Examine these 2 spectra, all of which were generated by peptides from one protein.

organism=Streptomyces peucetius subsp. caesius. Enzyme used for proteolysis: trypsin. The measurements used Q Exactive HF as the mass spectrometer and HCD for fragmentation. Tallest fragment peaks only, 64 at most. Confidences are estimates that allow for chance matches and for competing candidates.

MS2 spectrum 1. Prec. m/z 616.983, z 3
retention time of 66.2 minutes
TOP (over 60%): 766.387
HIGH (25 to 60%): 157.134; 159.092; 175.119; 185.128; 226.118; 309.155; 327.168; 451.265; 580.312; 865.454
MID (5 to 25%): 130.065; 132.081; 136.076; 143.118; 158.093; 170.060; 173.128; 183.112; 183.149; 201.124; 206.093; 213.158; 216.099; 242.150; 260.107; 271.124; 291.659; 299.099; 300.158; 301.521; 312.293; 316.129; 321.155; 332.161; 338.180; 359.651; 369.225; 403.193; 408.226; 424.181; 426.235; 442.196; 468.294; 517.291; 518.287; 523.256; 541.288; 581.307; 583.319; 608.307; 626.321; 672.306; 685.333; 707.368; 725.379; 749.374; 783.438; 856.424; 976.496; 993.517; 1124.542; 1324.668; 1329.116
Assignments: 136.076 = immonium Y, 157.134 = a2, 158.093 = y1-17, 159.092 = immonium W, 173.128 = TV-28 internal, 175.119 = y1, 183.112 = TV-18 internal, 185.128 = b2, 201.124 = TV internal, 226.118 = PQ internal, 260.107 = MQ internal, 300.158 = b3, 309.155 = PQT-18 internal, 316.129 = WE internal, 321.155 = y2-17, 327.168 = PQT internal, 332.161 = TVM internal, 338.180 = y2, 426.235 = PQTV internal, 442.196 = DPQT internal, 451.265 = y3, 580.312 = y4, 608.307 = b6-18, 626.321 = b6, 685.333 = PQTVMQ internal, 707.368 = b7-18, 725.379 = b7, 749.374 = y5-17, 766.387 = y5, 856.424 = b8, 865.454 = y6, 976.496 = y7-17, 993.517 = y7, 1124.542 = y8, 1324.668 = y10
Interpretation: ALDPQTVMQVWELYR (high)

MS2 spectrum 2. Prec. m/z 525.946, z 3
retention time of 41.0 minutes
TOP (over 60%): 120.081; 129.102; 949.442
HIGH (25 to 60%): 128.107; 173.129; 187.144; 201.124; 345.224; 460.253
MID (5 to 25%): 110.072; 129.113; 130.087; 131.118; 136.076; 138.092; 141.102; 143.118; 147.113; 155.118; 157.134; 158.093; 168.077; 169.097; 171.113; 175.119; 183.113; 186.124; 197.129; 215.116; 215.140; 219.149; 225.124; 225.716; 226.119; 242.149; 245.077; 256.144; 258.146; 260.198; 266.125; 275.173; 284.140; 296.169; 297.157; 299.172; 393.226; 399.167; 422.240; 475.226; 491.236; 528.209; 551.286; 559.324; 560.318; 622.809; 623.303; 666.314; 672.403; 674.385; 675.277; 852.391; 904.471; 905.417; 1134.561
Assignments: 120.081 = immonium F, 129.102 = y1-18, 130.087 = y1-17, 138.092 = y2^2, 147.113 = y1, 173.129 = a2, 183.113 = b2-18, 201.124 = b2, 258.146 = y2-17, 275.173 = y2, 299.172 = IQG internal, 399.167 = PWD internal, 422.240 = y3, 475.226 = y7^2, 528.209 = PWDE internal, 551.286 = y4, 622.809 = y10-18^2, 623.303 = y10-17^2, 666.314 = y5, 675.277 = PWDEF internal, 852.391 = y6, 949.442 = y7, 1134.561 = y9
Interpretation: VTIQGKPWDEFQK (high)

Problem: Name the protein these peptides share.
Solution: ABC transporter substrate-binding protein (OGH68_05380, A0ABY6I5C6).

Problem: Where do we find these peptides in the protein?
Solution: VTIQGKPWDEFQK (395-407), ALDPQTVMQVWELYR (506-520).

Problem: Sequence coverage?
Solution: 28 of 524 amino acid residues (5%).